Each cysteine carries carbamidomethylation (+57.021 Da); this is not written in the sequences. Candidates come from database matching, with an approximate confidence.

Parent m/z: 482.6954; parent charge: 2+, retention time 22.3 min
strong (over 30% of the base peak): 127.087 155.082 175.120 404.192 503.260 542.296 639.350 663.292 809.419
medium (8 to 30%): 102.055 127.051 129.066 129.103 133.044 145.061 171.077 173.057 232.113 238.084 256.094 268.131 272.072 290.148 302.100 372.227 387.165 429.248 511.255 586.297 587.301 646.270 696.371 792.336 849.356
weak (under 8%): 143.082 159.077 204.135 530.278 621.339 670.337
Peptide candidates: {"N[Deamidated]GECVNDR": "very high"}
Formula: C35H57N13O17S
Error: +4.8 ppm
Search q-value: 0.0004
Protein match: Fibrillin-1 (FBN1, P35555)
Precursor neutral mass: 963.376 Da
Order not fixed by the main ion series: none
Peak identities: 663.292 = y5; 404.192 = y3; 503.260 = y4; 175.120 = y1; 173.057 = b2; 102.055 = E immonium; 145.061 = a2; 133.044 = C(cam) immonium; 849.356 = y7; 387.165 = y3-NH3; 290.148 = y2; 302.100 = b3; 792.336 = y6; 646.270 = y5-NH3

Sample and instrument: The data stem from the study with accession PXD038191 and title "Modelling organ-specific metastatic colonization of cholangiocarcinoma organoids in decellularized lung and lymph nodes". Taxonomy: Homo sapiens. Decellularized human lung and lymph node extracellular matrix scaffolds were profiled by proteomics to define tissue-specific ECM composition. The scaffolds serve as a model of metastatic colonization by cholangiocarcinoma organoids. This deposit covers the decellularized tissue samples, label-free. Sample conditions: material: decellularized lung tissue. Proteolysis: trypsin. Acquisition details: instrument Orbitrap Fusion Lumos, fragmentation HCD.